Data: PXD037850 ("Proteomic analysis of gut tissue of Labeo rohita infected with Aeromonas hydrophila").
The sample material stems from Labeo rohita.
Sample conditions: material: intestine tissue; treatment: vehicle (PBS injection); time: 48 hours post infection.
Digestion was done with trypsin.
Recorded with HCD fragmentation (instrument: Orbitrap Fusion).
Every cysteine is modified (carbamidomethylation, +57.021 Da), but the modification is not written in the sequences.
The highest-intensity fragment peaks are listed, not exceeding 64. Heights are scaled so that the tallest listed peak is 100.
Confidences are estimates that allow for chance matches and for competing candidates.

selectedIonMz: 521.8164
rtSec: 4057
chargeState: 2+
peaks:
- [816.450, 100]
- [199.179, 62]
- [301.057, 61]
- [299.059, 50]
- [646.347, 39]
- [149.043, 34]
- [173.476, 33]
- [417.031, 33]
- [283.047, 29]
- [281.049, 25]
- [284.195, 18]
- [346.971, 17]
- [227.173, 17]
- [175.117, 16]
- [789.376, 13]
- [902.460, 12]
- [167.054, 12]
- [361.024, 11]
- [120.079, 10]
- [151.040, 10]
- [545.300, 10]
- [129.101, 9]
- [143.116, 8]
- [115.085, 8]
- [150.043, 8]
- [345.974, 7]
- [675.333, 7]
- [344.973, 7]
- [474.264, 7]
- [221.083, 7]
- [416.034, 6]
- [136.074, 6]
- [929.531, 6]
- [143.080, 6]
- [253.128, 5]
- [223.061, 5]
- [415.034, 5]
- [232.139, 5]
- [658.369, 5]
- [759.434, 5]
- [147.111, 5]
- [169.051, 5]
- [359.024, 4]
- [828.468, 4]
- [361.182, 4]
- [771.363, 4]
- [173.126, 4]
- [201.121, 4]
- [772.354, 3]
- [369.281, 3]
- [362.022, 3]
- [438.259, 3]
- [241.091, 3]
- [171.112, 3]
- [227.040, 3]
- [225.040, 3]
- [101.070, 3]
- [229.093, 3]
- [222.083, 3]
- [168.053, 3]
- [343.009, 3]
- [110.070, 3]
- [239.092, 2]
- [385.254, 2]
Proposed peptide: ILGSVTSPLR
Match confidence: medium, 65%
Other candidates: LIGEQTLLR - very low, 5%; something else - very low, 30%
More than one peptide fits the precursor and some of the fragments.
Annotation for the leading candidate: 816.450 y8 | 199.179 a2 | 284.195 b3 | 227.173 b2 | 175.117 y1 | 929.531 y9 | 658.369 b7 | 759.434 y7 | 385.254 y3